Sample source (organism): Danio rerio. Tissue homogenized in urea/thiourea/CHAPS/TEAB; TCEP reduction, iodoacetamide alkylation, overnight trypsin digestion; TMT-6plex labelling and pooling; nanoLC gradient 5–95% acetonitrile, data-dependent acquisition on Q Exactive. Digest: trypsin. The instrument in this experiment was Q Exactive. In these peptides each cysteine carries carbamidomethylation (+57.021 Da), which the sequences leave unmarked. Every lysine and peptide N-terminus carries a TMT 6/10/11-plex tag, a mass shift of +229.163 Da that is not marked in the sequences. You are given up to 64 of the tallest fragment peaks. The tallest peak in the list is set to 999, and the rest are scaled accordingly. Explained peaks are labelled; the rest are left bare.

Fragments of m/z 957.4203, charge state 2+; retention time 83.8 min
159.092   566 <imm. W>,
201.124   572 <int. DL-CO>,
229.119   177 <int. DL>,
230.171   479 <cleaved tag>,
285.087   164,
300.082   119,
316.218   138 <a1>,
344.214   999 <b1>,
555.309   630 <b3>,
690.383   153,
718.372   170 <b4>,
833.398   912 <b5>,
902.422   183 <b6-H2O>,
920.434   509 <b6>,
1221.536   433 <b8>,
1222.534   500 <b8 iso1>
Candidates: {"NPNYDSWDLDSDIM": "90%"}
Chemical formula: C80[13C]4H121N18[15N]O30S; Theoretical neutral mass: 1912.8352 Da; Mass error: -4.8 ppm; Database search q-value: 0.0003; Protein: trypsin (prss59.1, F1R894); Species: Danio rerio; Neutral mass: 1912.826 Da